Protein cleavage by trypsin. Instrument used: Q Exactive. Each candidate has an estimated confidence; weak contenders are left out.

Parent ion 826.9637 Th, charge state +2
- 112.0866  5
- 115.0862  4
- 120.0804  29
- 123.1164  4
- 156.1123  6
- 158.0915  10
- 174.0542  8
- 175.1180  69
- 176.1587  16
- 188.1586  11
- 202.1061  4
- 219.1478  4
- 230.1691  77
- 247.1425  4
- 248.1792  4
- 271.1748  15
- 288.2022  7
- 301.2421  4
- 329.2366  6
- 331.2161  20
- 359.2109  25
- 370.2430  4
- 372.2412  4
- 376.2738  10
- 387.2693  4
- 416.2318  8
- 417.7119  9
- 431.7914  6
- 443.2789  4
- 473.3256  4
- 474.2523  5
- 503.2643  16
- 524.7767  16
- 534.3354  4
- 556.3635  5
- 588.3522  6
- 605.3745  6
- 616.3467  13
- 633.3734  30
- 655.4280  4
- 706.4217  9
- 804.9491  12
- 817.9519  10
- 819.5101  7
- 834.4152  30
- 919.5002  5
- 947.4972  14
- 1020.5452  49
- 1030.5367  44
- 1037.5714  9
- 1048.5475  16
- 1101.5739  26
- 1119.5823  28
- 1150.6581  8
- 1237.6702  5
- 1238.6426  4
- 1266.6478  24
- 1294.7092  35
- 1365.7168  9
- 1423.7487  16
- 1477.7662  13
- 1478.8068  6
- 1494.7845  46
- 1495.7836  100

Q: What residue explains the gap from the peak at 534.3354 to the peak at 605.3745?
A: For a gap of 71.0391, the match is alanine (A), with residue mass 71.0371.

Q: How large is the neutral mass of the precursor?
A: The calculation (m/z − 1.00728) × 2 returns 1651.913 Da.

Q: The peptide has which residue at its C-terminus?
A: Arginine [R].

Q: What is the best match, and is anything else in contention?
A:
1. [TMT6plex]-EGSLW[Dioxidation]LTAFVLR (90%)

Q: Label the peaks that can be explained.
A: y1 +R (175.1180), y2 +L (288.2022), y3 +V (387.2693), y4 +F (534.3354), y5 +A (605.3745), y6 +T (706.4217), y7 +L (819.5101), y8 +W[Dioxidation] (1037.5714), y9 +L (1150.6581), y11 +GS (1294.7092), b1 +[TMT6plex]-E (359.2109), b2 +G (416.2318), b3 +S (503.2643), b4 +L (616.3467), b5 +W[Dioxidation] (834.4152), b6 +L (947.4972), b7 +T (1048.5475), b8 +A (1119.5823), b9 +F (1266.6478), b10 +V (1365.7168), b11 +L (1478.8068), y1-NH3 (158.0915), y2-NH3 (271.1748), y3-NH3 (370.2430), y5-NH3 (588.3522), y8-NH3 (1020.5452), b7-H2O (1030.5367), b8-H2O (1101.5739), a1 (331.2161), a6 (919.5002), parent-H2O^2 (817.9519), internal-FV-CO (219.1478), internal-FV (247.1425), imm. R-NH3 (112.0866), imm. F (120.0804), whole tag (230.1691)

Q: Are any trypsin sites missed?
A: No site was missed.

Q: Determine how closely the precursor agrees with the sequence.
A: Theory gives m/z 826.9641; the error is then -0.5 ppm.